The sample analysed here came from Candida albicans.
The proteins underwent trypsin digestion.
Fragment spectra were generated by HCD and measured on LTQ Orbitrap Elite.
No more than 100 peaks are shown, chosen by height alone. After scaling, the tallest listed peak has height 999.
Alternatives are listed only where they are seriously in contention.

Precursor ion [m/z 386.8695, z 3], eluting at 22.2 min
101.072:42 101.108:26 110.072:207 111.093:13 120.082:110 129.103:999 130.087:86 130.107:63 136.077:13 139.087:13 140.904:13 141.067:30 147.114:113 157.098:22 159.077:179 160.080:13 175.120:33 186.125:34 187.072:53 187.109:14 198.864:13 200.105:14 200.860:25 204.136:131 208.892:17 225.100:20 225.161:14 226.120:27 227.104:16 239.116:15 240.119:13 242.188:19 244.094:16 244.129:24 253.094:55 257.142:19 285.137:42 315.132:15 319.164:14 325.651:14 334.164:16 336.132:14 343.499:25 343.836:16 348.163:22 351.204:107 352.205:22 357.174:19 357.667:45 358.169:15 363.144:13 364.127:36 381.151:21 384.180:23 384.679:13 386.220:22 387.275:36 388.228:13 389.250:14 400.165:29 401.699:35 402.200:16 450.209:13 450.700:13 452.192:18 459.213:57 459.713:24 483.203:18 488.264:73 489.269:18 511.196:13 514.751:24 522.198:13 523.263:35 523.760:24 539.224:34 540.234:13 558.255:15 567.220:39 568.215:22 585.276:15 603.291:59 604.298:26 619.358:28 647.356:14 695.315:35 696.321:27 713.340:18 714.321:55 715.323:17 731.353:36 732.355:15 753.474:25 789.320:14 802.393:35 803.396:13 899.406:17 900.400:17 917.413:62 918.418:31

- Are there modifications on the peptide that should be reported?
  None.

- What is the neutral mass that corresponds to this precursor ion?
  1157.587 Da, where the mass equals 3 times (m/z − 1.00728).

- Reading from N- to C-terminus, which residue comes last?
  Lysine (K).

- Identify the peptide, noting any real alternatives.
  LKDAQDHFGK - very high, 99%

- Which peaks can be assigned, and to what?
  147.114 y1, 204.136 y2, 351.204 y3, 488.264 y4, 603.291 y5, 731.353 y6, 802.393 y7, 401.699 y7^2, 917.413 y8, 459.213 y8^2, 523.263 y9^2, 242.188 b2, 129.103 y1-H2O, 130.087 y1-NH3, 186.125 y2-H2O, 187.109 y2-NH3, 585.276 y5-H2O, 713.340 y6-H2O, 714.321 y6-NH3, 357.174 y6-H2O^2, 357.667 y6-NH3^2, 899.406 y8-H2O, 900.400 y8-NH3, 450.209 y8-H2O^2, 450.700 y8-NH3^2, 514.751 y9-NH3^2, 225.161 b2-NH3, 315.132 internal DAQ, 381.151 internal QDH, 400.165 internal DHF, 452.192 internal AQDH, 101.072 imm(Q), 101.108 imm(K), 110.072 imm(H), 120.082 imm(F), 130.107 y1-H2O+i, 352.205 y3+i, 358.169 y6-NH3^2+i, 402.200 y7^2+i, 459.713 y8^2+i, 489.269 y4+i, 523.760 y9^2+i, 604.298 y5+i, 715.323 y6-NH3+i, 732.355 y6+i, 803.396 y7+i, 918.418 y8+i

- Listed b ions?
  b2.

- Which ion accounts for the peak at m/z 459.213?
  That peak, m/z 459.213, is y8^2: the last 8 residues (DAQDHFGK), charge 2+.

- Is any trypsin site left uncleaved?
  1: after K2.